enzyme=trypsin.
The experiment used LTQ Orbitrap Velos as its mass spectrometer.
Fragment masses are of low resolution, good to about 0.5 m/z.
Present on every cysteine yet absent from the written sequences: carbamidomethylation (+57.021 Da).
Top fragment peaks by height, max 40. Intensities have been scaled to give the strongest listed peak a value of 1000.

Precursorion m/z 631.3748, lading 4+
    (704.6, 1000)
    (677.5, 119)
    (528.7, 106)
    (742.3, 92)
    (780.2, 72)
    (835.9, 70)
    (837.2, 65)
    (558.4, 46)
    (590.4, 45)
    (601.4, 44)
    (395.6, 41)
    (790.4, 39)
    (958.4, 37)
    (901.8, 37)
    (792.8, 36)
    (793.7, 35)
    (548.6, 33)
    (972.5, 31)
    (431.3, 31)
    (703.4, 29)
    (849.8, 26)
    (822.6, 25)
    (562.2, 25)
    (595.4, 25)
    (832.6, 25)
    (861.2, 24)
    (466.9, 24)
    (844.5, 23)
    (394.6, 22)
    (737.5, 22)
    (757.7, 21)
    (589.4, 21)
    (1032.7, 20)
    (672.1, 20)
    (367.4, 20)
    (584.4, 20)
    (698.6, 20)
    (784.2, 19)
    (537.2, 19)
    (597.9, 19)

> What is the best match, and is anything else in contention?
QGLLPVLESLKVSILAAIDEASKK
Match probability: 99%

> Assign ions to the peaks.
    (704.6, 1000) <y20+++>
    (677.5, 119) <y6+>
    (528.7, 106) <?>
    (742.3, 92) <y21+++>
    (780.2, 72) <?>
    (835.9, 70) <?>
    (837.2, 65) <y16++>
    (558.4, 46) <?>
    (590.4, 45) <?>
    (601.4, 44) <?>
    (395.6, 41) <?>
    (790.4, 39) <y7+>
    (958.4, 37) <?>
    (901.8, 37) <?>
    (792.8, 36) <?>
    (793.7, 35) <?>
    (548.6, 33) <?>
    (972.5, 31) <?>
    (431.3, 31) <?>
    (703.4, 29) <b7-H2O+>
    (849.8, 26) <?>
    (822.6, 25) <?>
    (562.2, 25) <y5+>
    (595.4, 25) <?>
    (832.6, 25) <b8-H2O+>
    (861.2, 24) <?>
    (466.9, 24) <?>
    (844.5, 23) <y8-NH3+>
    (394.6, 22) <?>
    (737.5, 22) <?>
    (757.7, 21) <?>
    (589.4, 21) <?>
    (1032.7, 20) <?>
    (672.1, 20) <?>
    (367.4, 20) <?>
    (584.4, 20) <?>
    (698.6, 20) <?>
    (784.2, 19) <?>
    (537.2, 19) <?>
    (597.9, 19) <?>

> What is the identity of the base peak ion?
m/z 704.6 is y20+++: the last 20 residues (PVLESLKVSILAAIDEASKK), charge 3+.